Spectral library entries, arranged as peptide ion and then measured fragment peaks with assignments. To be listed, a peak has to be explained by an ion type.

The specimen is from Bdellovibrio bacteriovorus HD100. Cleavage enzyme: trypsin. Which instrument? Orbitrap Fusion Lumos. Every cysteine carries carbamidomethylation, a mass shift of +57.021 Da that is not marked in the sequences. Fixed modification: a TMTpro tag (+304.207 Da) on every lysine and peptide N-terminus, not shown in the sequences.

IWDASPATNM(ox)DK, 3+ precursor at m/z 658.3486
ion at 169.10, 190 int PA
ion at 216.10, 71 int TN
ion at 252.13, 115 int PAT-H2O
ion at 270.14, 133 int PAT
ion at 305.21, 231 whole tag
ion at 325.19, 118 y3-CH4SO^2+
ion at 357.20, 99 y3^2+
ion at 390.30, 183 a1
ion at 418.30, 730 b1
ion at 451.32, 725 y1
ion at 539.78, 94 y7-H2O^2+
ion at 540.28, 118 y7-H2O^2+ isotope
ion at 548.78, 170 y7^2+
ion at 566.35, 739 y2
ion at 604.38, 210 b2
ion at 649.38, 246 y3-CH4SO
ion at 713.38, 207 y3
ion at 719.40, 999 b3
ion at 762.44, 64 a4
ion at 763.43, 201 y4-CH4SO
ion at 790.44, 606 b4
ion at 827.42, 152 y4
ion at 849.48, 178 a5
ion at 859.46, 389 b5-H2O
ion at 864.47, 113 y5-CH4SO
ion at 877.47, 958 b5
ion at 928.47, 67 y5
ion at 1045.56, 105 b7
Match confidence: confident

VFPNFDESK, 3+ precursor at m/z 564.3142
ion at 120.08, 439 F immonium
ion at 305.21, 162 whole tag
ion at 376.29, 112 a1
ion at 404.28, 581 b1
ion at 451.32, 642 y1
ion at 538.35, 418 y2
ion at 551.35, 999 b2
ion at 667.39, 252 y3
ion at 762.45, 280 b4
ion at 782.42, 159 y4
Match confidence: confident

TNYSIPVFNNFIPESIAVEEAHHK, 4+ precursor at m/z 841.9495
ion at 169.13, 118 int PV-CO
ion at 197.13, 102 int PV
ion at 262.12, 112 int FN
ion at 314.13, 88 int PES
ion at 376.16, 192 int FNN
ion at 451.32, 308 y1
ion at 458.24, 112 int PVFN
ion at 520.30, 122 b2
ion at 572.28, 112 int PVFNN
ion at 588.38, 305 y2
ion at 612.83, 81 y8^2+
ion at 683.37, 174 b3
ion at 719.35, 106 int PVFNNF
ion at 725.44, 132 y3
ion at 752.39, 323 b4-H2O
ion at 770.40, 546 b4
ion at 796.47, 85 y4
ion at 825.94, 815 y12^2+
ion at 826.44, 999 y12^2+ isotope
ion at 855.49, 144 a5
ion at 865.47, 266 b5-H2O
ion at 882.48, 146 y13^2+
ion at 882.98, 217 y13^2+ isotope
ion at 883.48, 896 b5
ion at 925.52, 95 y5
ion at 1054.56, 109 y6
ion at 1079.60, 120 b7
ion at 1650.88, 134 y12
ion at 1651.87, 155 y12 isotope
Match confidence: confident